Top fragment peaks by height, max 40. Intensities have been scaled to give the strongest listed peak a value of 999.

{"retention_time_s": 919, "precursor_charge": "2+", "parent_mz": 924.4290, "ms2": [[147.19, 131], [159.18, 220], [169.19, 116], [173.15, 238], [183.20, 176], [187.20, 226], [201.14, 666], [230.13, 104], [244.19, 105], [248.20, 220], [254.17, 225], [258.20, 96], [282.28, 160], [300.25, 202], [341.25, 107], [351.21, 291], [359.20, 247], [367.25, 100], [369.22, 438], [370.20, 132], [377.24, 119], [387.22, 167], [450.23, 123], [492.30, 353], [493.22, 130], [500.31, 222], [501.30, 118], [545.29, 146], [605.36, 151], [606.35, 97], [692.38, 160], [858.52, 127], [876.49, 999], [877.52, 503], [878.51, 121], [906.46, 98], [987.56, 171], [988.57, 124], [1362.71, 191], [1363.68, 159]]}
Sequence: EAVSVDNEQPSSIDETK
ID confidence: 99%
Runners-up: none in contention
Modified residues: none
Precursor mass error: +0.1 ppm
Explained intensity: 72%
Bonds covered: 11 of 16
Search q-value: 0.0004
Protein match: Titin (LOC724192, A0A7M7FXL2)
Residues: 1096-1112
Species: Apis mellifera
Ions assigned:
- y1, 147.19
- y2, 248.20
- y3, 377.24
- y4, 492.30
- y5, 605.36
- y6, 692.38
- y8, 876.49
- y12, 1362.71
- b2, 201.14
- b3, 300.25
- b4, 387.22
- y2-H2O, 230.13
- y8-H2O, 858.52
- y9-NH3, 987.56
- b2-H2O, 183.20
- b3-H2O, 282.28
- b4-H2O, 369.22
- a2, 173.15
- a4 or y3-H2O, 359.20
- b4-H2O iso1, 370.20
- y4 iso1, 493.22
- y8 iso1, 877.52
- y9-NH3 iso1, 988.57
- y12 iso1, 1363.68

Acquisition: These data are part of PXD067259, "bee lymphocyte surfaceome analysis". Material from Apis mellifera was analysed. The sample was digested using trypsin. MS instrument: Orbitrap Exploris 240 | fragmentation: HCD. Expect fragment mass errors of up to 0.5 m/z.